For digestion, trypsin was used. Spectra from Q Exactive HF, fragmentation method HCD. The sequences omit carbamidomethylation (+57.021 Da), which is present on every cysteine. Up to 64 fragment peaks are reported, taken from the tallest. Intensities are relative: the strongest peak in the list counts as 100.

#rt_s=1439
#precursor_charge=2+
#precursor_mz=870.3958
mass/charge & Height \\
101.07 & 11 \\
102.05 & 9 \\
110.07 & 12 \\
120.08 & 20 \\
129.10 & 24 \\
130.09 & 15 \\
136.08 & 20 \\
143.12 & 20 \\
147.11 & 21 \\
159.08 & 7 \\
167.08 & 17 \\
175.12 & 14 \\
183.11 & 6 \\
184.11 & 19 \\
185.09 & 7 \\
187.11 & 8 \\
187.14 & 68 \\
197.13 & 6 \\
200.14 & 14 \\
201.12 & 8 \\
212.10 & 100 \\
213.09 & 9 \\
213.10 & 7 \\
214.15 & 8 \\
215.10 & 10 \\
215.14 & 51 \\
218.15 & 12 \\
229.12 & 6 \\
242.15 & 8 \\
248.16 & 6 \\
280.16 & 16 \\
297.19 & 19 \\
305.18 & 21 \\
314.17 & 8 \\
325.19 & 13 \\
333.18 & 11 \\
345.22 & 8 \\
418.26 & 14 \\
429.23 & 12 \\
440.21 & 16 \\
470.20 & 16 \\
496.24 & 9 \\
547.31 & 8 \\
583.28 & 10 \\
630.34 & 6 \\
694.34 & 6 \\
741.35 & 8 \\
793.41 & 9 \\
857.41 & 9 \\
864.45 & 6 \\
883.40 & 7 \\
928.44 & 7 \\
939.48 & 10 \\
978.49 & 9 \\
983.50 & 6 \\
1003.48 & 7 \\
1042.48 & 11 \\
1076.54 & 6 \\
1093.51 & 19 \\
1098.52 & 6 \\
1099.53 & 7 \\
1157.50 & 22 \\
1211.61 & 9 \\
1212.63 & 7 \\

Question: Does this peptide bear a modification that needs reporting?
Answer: Yes, modified as follows: cyclisation to pyroglutamate on the N-terminus and oxidation on M10.

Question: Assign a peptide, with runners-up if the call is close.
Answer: {"[Gln->pyro-Glu]-QFPNIDNAYM[Oxidation]ELGTK": 0.99}

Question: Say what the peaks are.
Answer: imm(Q) (101.07); imm(E) (102.05); imm(F) (120.08); y1-H2O (129.10); y1-NH3 (130.09); imm(Y) (136.08); y1 (147.11); y2 (248.16); y3 (305.18); PNI internal (325.19); y4 (418.26); PNID internal (440.21); b4 (470.20); y5 (547.31); b5 (583.28); y6-CH4SO (630.34); y6 (694.34); y13(2+) (741.35); y7-CH4SO (793.41); y7 (857.41); y8-CH4SO (864.45); b8 (883.40); y8 (928.44); y9-CH4SO (978.49); y9 (1042.48); y10-CH4SO (1093.51); y10 (1157.50)

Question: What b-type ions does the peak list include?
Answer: b4, b5 and b8.

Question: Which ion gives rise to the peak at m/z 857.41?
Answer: Assignment for m/z 857.41: y7, i.e. the last 7 residues (YMELGTK), charge 1+.